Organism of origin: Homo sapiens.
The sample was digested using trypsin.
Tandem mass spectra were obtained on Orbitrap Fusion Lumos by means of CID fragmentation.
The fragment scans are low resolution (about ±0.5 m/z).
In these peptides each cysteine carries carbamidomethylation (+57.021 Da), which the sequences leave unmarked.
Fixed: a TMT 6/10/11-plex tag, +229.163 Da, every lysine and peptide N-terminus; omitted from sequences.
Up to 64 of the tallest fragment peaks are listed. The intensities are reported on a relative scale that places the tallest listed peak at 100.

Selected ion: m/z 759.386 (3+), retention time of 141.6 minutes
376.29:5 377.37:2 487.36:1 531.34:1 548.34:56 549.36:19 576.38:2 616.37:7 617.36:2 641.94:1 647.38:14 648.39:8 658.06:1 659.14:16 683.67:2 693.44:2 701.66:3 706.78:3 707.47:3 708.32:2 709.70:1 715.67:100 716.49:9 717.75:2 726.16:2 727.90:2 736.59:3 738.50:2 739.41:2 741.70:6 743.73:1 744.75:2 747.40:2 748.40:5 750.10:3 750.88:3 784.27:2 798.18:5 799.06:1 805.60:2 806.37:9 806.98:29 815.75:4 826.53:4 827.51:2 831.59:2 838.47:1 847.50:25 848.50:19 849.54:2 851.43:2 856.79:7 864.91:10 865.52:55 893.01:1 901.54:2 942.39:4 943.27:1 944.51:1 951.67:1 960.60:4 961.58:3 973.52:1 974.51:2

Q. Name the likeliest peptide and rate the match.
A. {"EQEPIM(+15.99)DNNISLVPFER": 0.99}

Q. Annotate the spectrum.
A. 715.67 = b10 2+, 548.34 = y4, 847.50 = y7, 549.36 = y4 isotope, 659.14 = b9 2+, 647.38 = y5, 864.91 = b13 2+, 806.37 = b12-H2O 2+, 648.39 = y5 isotope, 616.37 = b3, 826.53 = b5, 960.60 = y8, 961.58 = y8 isotope, 827.51 = b5 isotope, 617.36 = b3 isotope

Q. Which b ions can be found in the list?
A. b3, b5, b9, b10 and b13.